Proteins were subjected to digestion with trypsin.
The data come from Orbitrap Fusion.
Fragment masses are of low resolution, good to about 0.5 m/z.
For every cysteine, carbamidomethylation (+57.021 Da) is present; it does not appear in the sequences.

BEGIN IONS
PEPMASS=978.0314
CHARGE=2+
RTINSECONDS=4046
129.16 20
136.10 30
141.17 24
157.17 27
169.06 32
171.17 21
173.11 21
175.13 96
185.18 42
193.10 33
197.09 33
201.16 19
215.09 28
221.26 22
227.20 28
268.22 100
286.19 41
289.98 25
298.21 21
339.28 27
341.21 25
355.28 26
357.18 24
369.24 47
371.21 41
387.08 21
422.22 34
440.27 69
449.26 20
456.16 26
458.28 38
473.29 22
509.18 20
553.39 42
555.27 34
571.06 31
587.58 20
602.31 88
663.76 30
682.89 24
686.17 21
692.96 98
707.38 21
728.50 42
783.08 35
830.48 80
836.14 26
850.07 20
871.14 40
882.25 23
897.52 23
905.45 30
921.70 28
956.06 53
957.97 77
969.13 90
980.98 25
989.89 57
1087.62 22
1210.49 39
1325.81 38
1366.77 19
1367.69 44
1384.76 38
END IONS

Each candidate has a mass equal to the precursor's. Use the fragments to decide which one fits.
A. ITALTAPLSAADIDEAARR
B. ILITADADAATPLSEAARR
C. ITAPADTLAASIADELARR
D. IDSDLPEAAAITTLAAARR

Answer: A (ITALTAPLSAADIDEAARR).

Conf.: high, 99%
Peak assignments:
m/z 175.13: y1
m/z 473.29: y4
m/z 602.31: y5
m/z 830.48: y7
m/z 1087.62: y10
m/z 1384.76: y13
m/z 692.96: y13^2
m/z 728.50: y14^2
m/z 871.14: y17^2
m/z 215.09: b2
m/z 286.19: b3
m/z 157.17: y1-18
m/z 1366.77: y13-18
m/z 197.09: b2-18
m/z 268.22: b3-18
m/z 553.39: b6-18
m/z 921.70: y18^2 or b10-18
m/z 969.13: parent-18^2